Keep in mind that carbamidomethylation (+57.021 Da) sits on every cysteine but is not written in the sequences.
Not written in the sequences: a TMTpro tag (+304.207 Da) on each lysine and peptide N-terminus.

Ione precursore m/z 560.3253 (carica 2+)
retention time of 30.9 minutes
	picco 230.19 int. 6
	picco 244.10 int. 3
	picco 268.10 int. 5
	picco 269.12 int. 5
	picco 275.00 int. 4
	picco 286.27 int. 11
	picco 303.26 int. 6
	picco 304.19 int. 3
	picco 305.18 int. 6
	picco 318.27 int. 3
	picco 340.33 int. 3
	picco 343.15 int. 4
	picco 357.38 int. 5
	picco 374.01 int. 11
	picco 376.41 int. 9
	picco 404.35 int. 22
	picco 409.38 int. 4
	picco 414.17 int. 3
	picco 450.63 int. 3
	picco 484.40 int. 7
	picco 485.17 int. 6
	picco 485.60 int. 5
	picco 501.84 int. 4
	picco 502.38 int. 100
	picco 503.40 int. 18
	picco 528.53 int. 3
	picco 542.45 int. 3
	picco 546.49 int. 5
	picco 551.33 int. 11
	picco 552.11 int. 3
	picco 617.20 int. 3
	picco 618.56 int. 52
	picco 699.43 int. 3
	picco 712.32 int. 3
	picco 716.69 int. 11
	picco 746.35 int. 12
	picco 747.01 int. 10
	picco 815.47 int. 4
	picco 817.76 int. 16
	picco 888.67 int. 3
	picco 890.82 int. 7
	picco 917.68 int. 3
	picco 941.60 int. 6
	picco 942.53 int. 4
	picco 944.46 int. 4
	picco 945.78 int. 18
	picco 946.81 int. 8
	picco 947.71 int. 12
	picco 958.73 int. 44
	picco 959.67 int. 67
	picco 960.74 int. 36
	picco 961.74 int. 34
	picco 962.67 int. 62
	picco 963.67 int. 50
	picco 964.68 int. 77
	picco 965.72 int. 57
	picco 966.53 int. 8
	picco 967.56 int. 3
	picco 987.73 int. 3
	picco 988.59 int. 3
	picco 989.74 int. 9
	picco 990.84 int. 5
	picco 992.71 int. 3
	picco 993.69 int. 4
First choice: VVDQAQR
ID confidence: secure, 99%
Next best: none found
Chemical formula: C41[13C]7H83N13[15N]2O15
Share of listed intensity explained: 31%
Bonds covered: 5 of 6
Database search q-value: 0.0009
Precursor neutral mass: 1118.636 Da
Order not shown by the fragments: V2-D3
Ions assigned:
m/z 303.26: y2+
m/z 502.38: y4+
m/z 716.69: y6+
m/z 404.35: b1+
m/z 618.56: b3+
m/z 746.35: b4+
m/z 817.76: b5+
m/z 945.78: b6+
m/z 286.27: y2-NH3+
m/z 699.43: y6-NH3+
m/z 376.41: a1+
m/z 917.68: a6+
m/z 551.33: p-H2O++
m/z 946.81: b6+ M+1

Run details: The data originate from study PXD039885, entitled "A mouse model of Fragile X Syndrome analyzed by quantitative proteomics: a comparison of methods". Sample: Mus musculus. Experimental condition: material: cerebellum; tmt mix: wild type and Fmr1 knockout. The protease here was trypsin. Note that the data were acquired on Orbitrap Eclipse with HCD fragmentation. Fragment masses are of low resolution, good to about 0.5 m/z.